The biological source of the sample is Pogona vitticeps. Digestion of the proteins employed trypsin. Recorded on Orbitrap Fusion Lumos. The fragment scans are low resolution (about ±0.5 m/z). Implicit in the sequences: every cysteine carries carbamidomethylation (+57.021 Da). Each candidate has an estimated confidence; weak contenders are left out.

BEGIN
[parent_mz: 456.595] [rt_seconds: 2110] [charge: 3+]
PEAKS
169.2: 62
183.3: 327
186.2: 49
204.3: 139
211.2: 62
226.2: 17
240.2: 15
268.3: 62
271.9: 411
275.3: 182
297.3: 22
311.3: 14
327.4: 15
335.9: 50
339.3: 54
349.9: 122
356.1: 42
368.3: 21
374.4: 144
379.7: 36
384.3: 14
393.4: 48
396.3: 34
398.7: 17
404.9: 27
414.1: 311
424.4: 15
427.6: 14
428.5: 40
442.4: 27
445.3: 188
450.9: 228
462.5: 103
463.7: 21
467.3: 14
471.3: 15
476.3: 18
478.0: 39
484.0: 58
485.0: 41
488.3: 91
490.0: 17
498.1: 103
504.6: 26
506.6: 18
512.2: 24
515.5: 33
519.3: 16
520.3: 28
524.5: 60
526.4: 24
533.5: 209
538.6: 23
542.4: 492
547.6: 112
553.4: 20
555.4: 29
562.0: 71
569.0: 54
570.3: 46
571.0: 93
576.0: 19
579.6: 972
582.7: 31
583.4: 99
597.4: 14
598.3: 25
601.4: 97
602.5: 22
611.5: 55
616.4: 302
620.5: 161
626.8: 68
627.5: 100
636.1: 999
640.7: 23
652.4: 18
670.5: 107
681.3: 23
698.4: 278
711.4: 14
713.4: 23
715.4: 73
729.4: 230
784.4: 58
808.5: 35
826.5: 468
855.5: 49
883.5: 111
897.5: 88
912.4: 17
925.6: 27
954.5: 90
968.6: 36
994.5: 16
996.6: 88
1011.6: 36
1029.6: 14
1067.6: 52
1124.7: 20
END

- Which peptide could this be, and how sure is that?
  PISREDKPAVAGK
Probability correct: 0.90
Other candidates: none in contention

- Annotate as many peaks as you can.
  y2+: 204.3
y3+: 275.3
y4+: 374.4
y5+: 445.3
y6+: 542.4
y6++: 271.9
y7+: 670.5
y7++: 335.9
y8++: 393.4
y11++: 579.6
y12++: 636.1
b2+: 211.2
b5+: 583.4
b6+: 698.4
b6++: 349.9
b7+: 826.5
b7++: 414.1
b8++: 462.5
b9++: 498.1
b10++: 547.6
b12++: 611.5
y2-H2O+: 186.2
y9-NH3+: 897.5
b6-NH3+: 681.3
b7-H2O+: 808.5
a2+: 183.3
a5+: 555.4
parent-H2O+++: 450.9

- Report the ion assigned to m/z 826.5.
  It is b7+ at m/z 826.5: the first 7 residues (PISREDK), charge 1+.